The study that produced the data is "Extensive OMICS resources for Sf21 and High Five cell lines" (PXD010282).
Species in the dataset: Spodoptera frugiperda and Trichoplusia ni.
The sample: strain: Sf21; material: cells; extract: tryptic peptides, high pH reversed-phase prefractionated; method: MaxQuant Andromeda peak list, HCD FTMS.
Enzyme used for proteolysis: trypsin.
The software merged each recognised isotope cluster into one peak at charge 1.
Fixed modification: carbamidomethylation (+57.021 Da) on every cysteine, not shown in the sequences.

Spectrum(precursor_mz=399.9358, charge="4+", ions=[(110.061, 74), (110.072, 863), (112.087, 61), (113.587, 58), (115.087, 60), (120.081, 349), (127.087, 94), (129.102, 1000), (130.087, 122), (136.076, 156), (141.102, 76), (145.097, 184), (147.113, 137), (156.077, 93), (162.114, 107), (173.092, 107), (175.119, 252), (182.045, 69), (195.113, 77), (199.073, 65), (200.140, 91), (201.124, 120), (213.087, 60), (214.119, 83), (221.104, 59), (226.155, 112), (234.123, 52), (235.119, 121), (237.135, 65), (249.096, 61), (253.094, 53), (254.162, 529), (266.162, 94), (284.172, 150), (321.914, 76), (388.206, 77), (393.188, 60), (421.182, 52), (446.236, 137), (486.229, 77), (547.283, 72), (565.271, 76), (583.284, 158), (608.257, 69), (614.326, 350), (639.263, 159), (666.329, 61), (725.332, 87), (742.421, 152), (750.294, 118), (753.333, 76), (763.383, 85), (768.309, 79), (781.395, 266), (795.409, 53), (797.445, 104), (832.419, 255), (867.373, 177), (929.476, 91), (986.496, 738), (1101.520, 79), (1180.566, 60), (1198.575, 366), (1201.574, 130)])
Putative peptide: VEHSYHNFPSDHK (confidence 0.99)
Mods: none | Share of listed intensity explained: 36% | Bond coverage: 6 of 12 | Order not fixed by the main ion series: V1-H6, S10-D11
Annotation: 110.072 = imm. H | 120.081 = imm. F | 129.102 = y1-H2O | 130.087 = y1-NH3 | 136.076 = imm. Y | 147.113 = y1 | 201.124 = a2 | 266.162 = y2-H2O | 284.172 = y2 | 486.229 = y4 | 565.271 = y5-H2O | 583.284 = y5 | 725.332 = a6 | 753.333 = b6 | 867.373 = b7